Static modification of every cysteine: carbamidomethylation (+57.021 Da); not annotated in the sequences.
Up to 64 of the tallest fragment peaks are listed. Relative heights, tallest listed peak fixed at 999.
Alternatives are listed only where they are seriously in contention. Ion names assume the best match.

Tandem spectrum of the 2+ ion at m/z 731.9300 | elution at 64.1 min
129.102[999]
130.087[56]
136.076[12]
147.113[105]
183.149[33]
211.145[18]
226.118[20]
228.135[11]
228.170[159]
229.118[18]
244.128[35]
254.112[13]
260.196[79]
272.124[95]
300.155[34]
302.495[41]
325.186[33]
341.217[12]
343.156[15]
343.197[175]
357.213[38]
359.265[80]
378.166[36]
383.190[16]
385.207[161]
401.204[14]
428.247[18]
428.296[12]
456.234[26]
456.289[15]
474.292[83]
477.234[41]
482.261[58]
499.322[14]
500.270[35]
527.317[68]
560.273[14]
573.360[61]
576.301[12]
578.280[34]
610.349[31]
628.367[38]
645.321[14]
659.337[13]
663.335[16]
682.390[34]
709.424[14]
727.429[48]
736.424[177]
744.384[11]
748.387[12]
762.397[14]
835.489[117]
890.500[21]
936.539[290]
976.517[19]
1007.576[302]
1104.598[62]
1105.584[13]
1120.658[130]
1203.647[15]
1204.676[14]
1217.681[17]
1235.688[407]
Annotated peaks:
129.10	y1-H2O
130.09	y1-NH3
136.08	imm. Y
147.11	y1
211.15	b2-NH3
228.17	b2
229.12	internal DL
244.13	internal KD
260.20	y2
300.16	internal DLA
325.19	b3-H2O
343.20	b3
357.21	internal KDL
359.27	y3
378.17	internal YVD
401.20	internal DLAT
428.25	internal KDLA
474.29	y4
477.23	internal VYVD
499.32	a5
527.32	b5
573.36	y5
610.35	b6-H2O
628.37	b6
682.39	y12²⁺
709.42	b7-H2O
727.43	b7
736.42	y6
835.49	y7
890.50	b8
936.54	y8
1007.58	y9
1104.60	b10
1120.66	y10
1203.65	b11
1217.68	y11-H2O
1235.69	y11
Proposed peptide: VKDLATVYVDVLK (near certain)
Mods: none; Precursor error: +0.8 ppm; Intensity explained: 84%; Measured neutral mass: 1461.845 Da

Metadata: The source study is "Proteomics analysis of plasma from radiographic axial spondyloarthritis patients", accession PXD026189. The origin of the sample is Homo sapiens. Experimental condition: material: depleted plasma; time: baseline; treatment: none (pre-treatment); clinical group: axial spondyloarthritis, responder. The digesting enzyme was trypsin. Spectrometer: Q Exactive HF.